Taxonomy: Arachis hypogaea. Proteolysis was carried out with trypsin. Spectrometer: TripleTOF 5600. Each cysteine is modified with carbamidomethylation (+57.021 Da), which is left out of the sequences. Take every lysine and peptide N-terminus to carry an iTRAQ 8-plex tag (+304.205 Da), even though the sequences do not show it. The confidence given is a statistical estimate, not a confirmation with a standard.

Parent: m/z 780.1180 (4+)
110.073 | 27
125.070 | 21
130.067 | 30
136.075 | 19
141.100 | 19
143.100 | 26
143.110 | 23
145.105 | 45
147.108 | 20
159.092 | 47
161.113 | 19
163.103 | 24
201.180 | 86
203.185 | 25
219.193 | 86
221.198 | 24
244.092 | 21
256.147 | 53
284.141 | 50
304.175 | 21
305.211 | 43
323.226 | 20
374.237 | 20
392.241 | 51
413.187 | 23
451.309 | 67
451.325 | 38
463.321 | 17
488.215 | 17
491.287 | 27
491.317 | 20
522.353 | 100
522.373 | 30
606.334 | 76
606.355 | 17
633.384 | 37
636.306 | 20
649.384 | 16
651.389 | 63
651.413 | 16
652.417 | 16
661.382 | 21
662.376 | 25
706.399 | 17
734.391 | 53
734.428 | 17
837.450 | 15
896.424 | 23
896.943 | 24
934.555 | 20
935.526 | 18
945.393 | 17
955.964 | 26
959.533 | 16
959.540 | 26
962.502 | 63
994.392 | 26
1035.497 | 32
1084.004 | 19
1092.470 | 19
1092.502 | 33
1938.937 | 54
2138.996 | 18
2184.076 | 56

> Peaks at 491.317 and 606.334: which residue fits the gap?
A residue mass of 115.027, that of aspartate (D), matches the observed gap of 115.017.

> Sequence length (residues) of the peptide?
The peptide is 21 residues long.

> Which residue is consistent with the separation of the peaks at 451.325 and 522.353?
Taking the difference yields 71.028, in agreement with alanine (A), residue mass 71.037.

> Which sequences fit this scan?
1) SVDQIDLDTDRDNFMNPWEAK [99%]

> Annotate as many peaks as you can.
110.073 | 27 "none"
125.070 | 21 "none"
130.067 | 30 "none"
136.075 | 19 "none"
141.100 | 19 "none"
143.100 | 26 "none"
143.110 | 23 "none"
145.105 | 45 "none"
147.108 | 20 "none"
159.092 | 47 "immonium W"
161.113 | 19 "none"
163.103 | 24 "none"
201.180 | 86 "none"
203.185 | 25 "none"
219.193 | 86 "none"
221.198 | 24 "none"
244.092 | 21 "int DQ"
256.147 | 53 "int PW-CO"
284.141 | 50 "int PW"
304.175 | 21 "none"
305.211 | 43 "cleaved tag"
323.226 | 20 "none"
374.237 | 20 "none"
392.241 | 51 "b1"
413.187 | 23 "none"
451.309 | 67 "none"
451.325 | 38 "y1"
463.321 | 17 "a2"
488.215 | 17 "none"
491.287 | 27 "none"
491.317 | 20 "b2"
522.353 | 100 "y2"
522.373 | 30 "none"
606.334 | 76 "b3"
606.355 | 17 "none"
633.384 | 37 "y3-H2O"
636.306 | 20 "none"
649.384 | 16 "none"
651.389 | 63 "y3"
651.413 | 16 "none"
652.417 | 16 "none"
661.382 | 21 "none"
662.376 | 25 "none"
706.399 | 17 "a4"
734.391 | 53 "b4"
734.428 | 17 "none"
837.450 | 15 "y4"
896.424 | 23 "b13(2+)"
896.943 | 24 "none"
934.555 | 20 "y5"
935.526 | 18 "none"
945.393 | 17 "none"
955.964 | 26 "y13-NH3(2+)"
959.533 | 16 "none"
959.540 | 26 "none"
962.502 | 63 "b6"
994.392 | 26 "none"
1035.497 | 32 "b15(2+)"
1084.004 | 19 "b16-NH3(2+)"
1092.470 | 19 "none"
1092.502 | 33 "b16(2+)"
1938.937 | 54 "b14"
2138.996 | 18 "y15-NH3"
2184.076 | 56 "b16"

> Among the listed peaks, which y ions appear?
y1, y2, y3, y4 and y5.

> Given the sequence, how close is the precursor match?
With a calculated m/z of 780.1406, the error comes to -29.0 ppm.